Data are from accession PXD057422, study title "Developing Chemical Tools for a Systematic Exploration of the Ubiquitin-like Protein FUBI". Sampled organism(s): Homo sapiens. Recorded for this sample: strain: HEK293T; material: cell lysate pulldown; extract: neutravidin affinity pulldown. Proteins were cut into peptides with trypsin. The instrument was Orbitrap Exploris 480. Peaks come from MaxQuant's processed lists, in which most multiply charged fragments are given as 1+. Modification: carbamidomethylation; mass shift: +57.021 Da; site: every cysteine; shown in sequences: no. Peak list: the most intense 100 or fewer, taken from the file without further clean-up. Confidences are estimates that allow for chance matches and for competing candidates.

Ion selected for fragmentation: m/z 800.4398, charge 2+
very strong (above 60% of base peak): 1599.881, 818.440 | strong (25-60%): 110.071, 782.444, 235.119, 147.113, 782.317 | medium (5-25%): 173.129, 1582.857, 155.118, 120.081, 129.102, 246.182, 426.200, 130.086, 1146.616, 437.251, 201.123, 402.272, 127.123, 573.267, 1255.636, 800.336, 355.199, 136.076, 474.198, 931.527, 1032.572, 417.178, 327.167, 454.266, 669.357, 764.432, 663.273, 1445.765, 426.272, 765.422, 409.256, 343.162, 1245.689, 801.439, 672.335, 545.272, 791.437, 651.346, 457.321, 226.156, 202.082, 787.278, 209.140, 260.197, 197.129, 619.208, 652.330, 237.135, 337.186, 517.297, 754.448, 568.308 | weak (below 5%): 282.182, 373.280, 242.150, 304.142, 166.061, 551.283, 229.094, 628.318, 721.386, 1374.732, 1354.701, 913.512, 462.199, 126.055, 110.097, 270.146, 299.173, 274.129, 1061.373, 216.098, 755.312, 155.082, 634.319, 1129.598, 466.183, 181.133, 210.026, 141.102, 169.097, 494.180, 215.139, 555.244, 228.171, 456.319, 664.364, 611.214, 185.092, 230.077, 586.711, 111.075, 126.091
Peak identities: 147.11 = y1, 246.18 = y2, 402.27 = y4, 517.30 = y5, 664.36 = y6, 721.39 = y7, 818.44 = y8, 931.53 = y9, 1032.57 = y10, 1146.62 = y11, 1245.69 = y12, 1374.73 = y13, 1445.77 = y14, 155.12 = b1, 226.16 = b2, 355.20 = b3, 454.27 = b4, 568.31 = b5, 669.36 = b6, 782.44 = b7, 1255.64 = b12, 628.32 = b12^2, 1354.70 = b13, 129.10 = y1-H2O, 130.09 = y1-NH3, 228.17 = y2-H2O, 913.51 = y9-H2O, 1129.60 = y11-NH3, 337.19 = b3-H2O, 551.28 = b5-NH3, 651.35 = b6-H2O, 652.33 = b6-NH3, 764.43 = b7-H2O, 765.42 = b7-NH3, 127.12 = a1, 426.27 = a4, 754.45 = a7, 791.44 = precursor-H2O^2, 1599.88 = precursor, 155.08 = int PG, 197.13 = int TI-H2O, 215.14 = int TI, 216.10 = int NT, 343.16 = int EVN, 417.18 = int PGFD, 474.20 = int PGFDG, 573.27 = int PGFDGV, 120.08 = imm F
Putative IDs:
#1 [Delta:H(2)C(2)]-KAEVNTIPGFDGVVK | 0.90
PTMs: an acetaldehyde adduct on the N-terminus | Precursor mass error: -1.1 ppm | Protein: Propionyl-CoA carboxylase alpha chain, mitochondrial (PCCA, P05165) | Location: 186-200 | Species: Homo sapiens | Residues whose order the peaks leave open: none